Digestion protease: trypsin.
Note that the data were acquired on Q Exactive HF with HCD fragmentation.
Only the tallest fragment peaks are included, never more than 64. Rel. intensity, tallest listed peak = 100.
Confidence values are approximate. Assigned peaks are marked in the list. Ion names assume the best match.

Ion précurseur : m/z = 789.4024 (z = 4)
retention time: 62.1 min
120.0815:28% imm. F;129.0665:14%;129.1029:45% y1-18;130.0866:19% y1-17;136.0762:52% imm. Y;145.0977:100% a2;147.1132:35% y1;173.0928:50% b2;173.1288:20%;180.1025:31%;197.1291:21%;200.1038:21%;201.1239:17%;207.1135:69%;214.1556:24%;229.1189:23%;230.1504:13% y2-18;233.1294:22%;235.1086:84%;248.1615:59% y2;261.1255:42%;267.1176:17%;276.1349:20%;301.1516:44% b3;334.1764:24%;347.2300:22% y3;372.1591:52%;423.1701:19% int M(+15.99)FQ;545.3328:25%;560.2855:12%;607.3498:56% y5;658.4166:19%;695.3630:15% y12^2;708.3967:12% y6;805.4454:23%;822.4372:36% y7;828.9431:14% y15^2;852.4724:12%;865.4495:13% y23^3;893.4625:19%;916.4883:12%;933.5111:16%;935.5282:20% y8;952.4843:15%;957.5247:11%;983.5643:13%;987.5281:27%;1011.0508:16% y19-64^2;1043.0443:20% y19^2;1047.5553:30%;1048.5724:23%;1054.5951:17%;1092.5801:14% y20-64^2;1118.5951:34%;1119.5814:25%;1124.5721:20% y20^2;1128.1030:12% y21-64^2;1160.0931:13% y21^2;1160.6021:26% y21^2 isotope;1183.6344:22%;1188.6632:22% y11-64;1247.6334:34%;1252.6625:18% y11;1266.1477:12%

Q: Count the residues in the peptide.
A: The peptide is 28 residues long.

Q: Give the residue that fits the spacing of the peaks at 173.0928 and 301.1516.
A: The gap amounts to 128.0588; the matching residue is glutamine (Q) at residue mass 128.0586.

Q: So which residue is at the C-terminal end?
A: K (lysine).

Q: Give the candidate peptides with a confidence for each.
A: TAQIM(+15.99)FQAYGDKQGPLHGM(+15.99)LINTPYVTK (confidence 0.99)

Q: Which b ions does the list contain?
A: b2 and b3.

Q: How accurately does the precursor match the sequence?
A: Taking 789.3980 as the calculated m/z, the error equals +5.6 ppm.